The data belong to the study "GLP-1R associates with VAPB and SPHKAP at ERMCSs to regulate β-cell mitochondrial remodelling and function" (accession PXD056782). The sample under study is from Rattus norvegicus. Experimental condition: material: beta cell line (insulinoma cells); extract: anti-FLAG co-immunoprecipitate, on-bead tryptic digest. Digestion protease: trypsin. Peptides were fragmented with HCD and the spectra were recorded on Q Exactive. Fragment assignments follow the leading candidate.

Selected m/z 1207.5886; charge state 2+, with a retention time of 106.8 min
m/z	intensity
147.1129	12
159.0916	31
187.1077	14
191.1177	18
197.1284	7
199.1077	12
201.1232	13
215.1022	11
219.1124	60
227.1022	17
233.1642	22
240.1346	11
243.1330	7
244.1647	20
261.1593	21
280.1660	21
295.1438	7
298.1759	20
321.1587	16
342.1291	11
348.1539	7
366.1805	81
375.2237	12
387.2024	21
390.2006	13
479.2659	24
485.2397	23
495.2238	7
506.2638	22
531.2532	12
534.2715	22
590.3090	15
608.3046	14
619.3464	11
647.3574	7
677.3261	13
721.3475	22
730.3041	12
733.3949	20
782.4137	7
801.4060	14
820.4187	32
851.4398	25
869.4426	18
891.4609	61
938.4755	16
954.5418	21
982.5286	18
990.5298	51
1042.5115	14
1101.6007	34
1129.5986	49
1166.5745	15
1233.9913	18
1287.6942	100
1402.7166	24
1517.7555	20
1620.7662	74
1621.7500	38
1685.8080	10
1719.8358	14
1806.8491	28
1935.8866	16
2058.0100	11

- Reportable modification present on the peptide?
  No, nothing to report.

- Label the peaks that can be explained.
  147.1129 -> y1, 187.1077 -> int(SV), 191.1177 -> a2, 199.1077 -> int(PT), 201.1232 -> int(TV), 219.1124 -> b2, 233.1642 -> int(FI-CO), 243.1330 -> int(IE), 261.1593 -> int(FI), 280.1660 -> int(PTV-H2O), 295.1438 -> int(FF), 298.1759 -> int(PTV), 366.1805 -> b3, 375.2237 -> y3, 390.2006 -> int(FIE), 479.2659 -> b4, 506.2638 -> y4, 608.3046 -> b5, 619.3464 -> y5, 677.3261 -> b6-H2O, 733.3949 -> y6, 820.4187 -> y7, 891.4609 -> y8, 990.5298 -> y9, 1287.6942 -> y12, 1402.7166 -> y13, 1517.7555 -> y14, 1620.7662 -> y15, 1719.8358 -> y16, 1806.8491 -> y17, 1935.8866 -> y18

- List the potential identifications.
  - AFFIESVCDDPTVVASNIMEVK [99%]

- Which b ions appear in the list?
  b2, b3, b4 and b5.

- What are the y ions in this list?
  y1, y3, y4, y5, y6, y7, y8, y9, y12, y13, y14, y15, y16, y17 and y18.

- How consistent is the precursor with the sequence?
  The error is +3.4 ppm, given a calculated m/z of 1207.5845.

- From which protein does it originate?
  6-phosphofructo-2-kinase/fructose-2,6-bisphosphatase 3 (Pfkfb3, O35552), residues 148 to 169.